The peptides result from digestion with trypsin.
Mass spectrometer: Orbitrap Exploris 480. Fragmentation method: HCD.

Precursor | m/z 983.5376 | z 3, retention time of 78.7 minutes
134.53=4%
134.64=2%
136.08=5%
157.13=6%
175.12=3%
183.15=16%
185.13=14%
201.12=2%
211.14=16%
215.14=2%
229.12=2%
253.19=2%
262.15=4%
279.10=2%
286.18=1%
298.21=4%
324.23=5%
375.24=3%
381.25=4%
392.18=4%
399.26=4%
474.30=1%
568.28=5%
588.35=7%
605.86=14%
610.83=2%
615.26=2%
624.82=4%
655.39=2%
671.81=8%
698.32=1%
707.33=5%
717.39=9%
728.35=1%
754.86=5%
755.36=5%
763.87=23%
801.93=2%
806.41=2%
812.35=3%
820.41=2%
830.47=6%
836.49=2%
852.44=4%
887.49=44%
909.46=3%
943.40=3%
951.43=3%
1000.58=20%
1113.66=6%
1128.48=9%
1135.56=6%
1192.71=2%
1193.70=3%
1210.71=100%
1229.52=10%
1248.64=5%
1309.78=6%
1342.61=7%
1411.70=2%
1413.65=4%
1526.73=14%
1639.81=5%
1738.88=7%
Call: IALTGQMHGPELYDIVPLLGLENVLSR
Confidence: high, 99%
PTMs: none; Formula: C133H218N34O39S; Calculated mass: 2947.5841 Da; Precursor error: +2.3 ppm; Explained intensity: 85%; Bond coverage: 21 of 26; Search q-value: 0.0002; Residues the ladder does not order: I1-A2, G5-H8, P10-E11
Annotated peaks: 175.12 [y1]; 262.15 [y2]; 375.24 [y3]; 474.30 [y4]; 588.35 [y5]; 717.39 [y6]; 830.47 [y7]; 887.49 [y8]; 1000.58 [y9]; 1113.66 [y10]; 1210.71 [y11]; 605.86 [y11 2+]; 1309.78 [y12]; 655.39 [y12 2+]; 185.13 [b2]; 298.21 [b3]; 399.26 [b4]; 852.44 [b8]; 909.46 [b9]; 1135.56 [b11]; 568.28 [b11 2+]; 1248.64 [b12]; 624.82 [b12 2+]; 1411.70 [b13]; 1526.73 [b14]; 763.87 [b14 2+]; 1639.81 [b15]; 820.41 [b15 2+]; 1738.88 [b16]; 1192.71 [y11-H2O]; 1193.70 [y11-NH3]; 381.25 [b4-H2O]; 754.86 [b14-H2O 2+]; 157.13 [a2]; 183.15 [internal PL-CO]; 201.12 [internal LS]; 211.14 [internal PL]; 215.14 [internal LT]; 229.12 [internal DI]; 279.10 [internal YD]; 286.18 [internal ALT]; 324.23 [internal PLL]; 392.18 [internal LYD]; 136.08 [imm(Y)]; 755.36 [b14-H2O 2+ isotope]